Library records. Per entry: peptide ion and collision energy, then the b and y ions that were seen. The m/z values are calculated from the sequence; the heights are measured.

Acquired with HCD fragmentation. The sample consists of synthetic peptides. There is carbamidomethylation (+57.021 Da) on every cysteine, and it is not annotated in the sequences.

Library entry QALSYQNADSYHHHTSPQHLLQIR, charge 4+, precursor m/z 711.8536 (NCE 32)
175.119 79 y1
200.103 72 b2
313.187 50 b3
390.248 73 y6^2
416.262 22 y3
454.277 20 y7^2
502.804 72 y8^2
529.346 100 y4
596.844 20 y10^2
618.655 36 y15^3
642.430 79 y5
656.998 25 y16^3
665.373 44 y11^2
680.677 25 y17^3
718.691 81 y18^3
733.902 69 y12^2
761.377 51 y19^3
779.489 53 y6
802.432 48 y13^2
815.732 61 y20^3
844.742 42 y21^3
876.421 26 b8
882.437 34 y22^3
927.480 90 y15^2
984.993 52 y16^2
1004.600 69 y8
1020.512 49 y17^2
1077.533 90 y18^2
1091.632 32 y9
1192.680 55 y10
1329.739 28 y11

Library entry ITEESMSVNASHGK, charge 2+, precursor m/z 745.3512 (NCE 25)
204.134 14 y2
215.139 36 b2
341.193 16 y3
344.182 9 b3
428.225 17 y4
473.224 25 b4
499.262 11 y5
509.243 5 y10^2
560.256 9 b5
573.764 13 y11^2
613.305 44 y6
638.285 78 y12^2
688.809 100 y13^2
691.297 7 b6
712.374 30 y7
778.329 4 b7
799.406 80 y8
877.397 3 b8
930.446 50 y9
1017.478 82 y10
1062.477 5 b10
1146.521 44 y11
1149.509 3 b11
1275.563 53 y12
1286.568 8 b12
1376.611 12 y13

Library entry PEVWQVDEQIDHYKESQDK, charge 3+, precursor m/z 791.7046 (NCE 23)
147.113 3 y1
227.103 71 b2
326.171 50 b3
512.250 15 b4
517.749 18 y8^2
640.309 16 b5
739.377 12 b6
760.355 28 y12^2
817.868 28 y13^2
867.402 48 y14^2
931.432 43 y15^2
948.942 5 b15^2
1024.471 100 y16^2
1074.006 100 y17^2
1114.000 7 b18^2
1138.527 19 y18^2

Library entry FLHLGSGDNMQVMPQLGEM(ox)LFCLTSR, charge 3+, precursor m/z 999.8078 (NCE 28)
175.119 7 y1
262.151 11 y2
363.199 15 y3
398.219 7 b3
476.283 7 y4
536.748 9 b10^2
600.777 35 b11^2
636.313 25 y5
650.311 28 b12^2
671.828 7 y11^2
715.831 7 b13^2
783.382 23 y6
784.384 100 y13^2
828.387 6 b15^2
849.904 13 y14^2
896.466 13 y7
941.448 11 b9
1043.501 11 y8
1072.488 15 b10
1172.544 9 y9
1200.547 20 b11
1229.565 35 y10
1299.615 32 b12
1300.602 28 y23^2
1342.649 16 y11
1430.656 47 b13
1567.761 49 y13

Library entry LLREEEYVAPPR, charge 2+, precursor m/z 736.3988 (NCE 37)
175.119 46 y1
227.175 16 b2
272.172 15 y2
369.224 83 y3
383.277 18 b3
440.262 40 y4
467.237 9 b7^2
512.319 6 b4
516.772 3 b8^2
539.330 21 y5
623.315 22 y10^2
641.362 18 b5
679.857 8 y11^2
702.393 52 y6
770.404 43 b6
831.436 38 y7
933.468 57 b7
960.479 33 y8
1032.536 52 b8
1089.521 54 y9
1103.573 100 b9
1200.626 4 b10
1297.679 6 b11

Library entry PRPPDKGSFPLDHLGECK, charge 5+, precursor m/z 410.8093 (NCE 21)
147.113 3 y1
254.161 18 b2
282.150 2 b5^2
303.649 5 y5^2
307.143 7 y2
328.175 23 b9^3
346.198 2 b6^2
356.843 63 y9^3
360.526 12 b10^3
372.179 5 y6^2
374.709 3 b7^2
398.221 1 b11^3
405.866 2 y10^3
418.225 9 b8^2
429.692 15 y7^2
482.249 13 b13^3
486.234 35 y8^2
491.759 40 b9^2
493.208 21 y4
534.761 100 y9^2
563.294 3 b5
567.275 2 y15^3
581.965 3 b16^3
599.626 4 y16^3
606.292 7 y5
608.295 2 y10^2
743.350 3 y6
744.369 1 y13^2
858.377 3 y7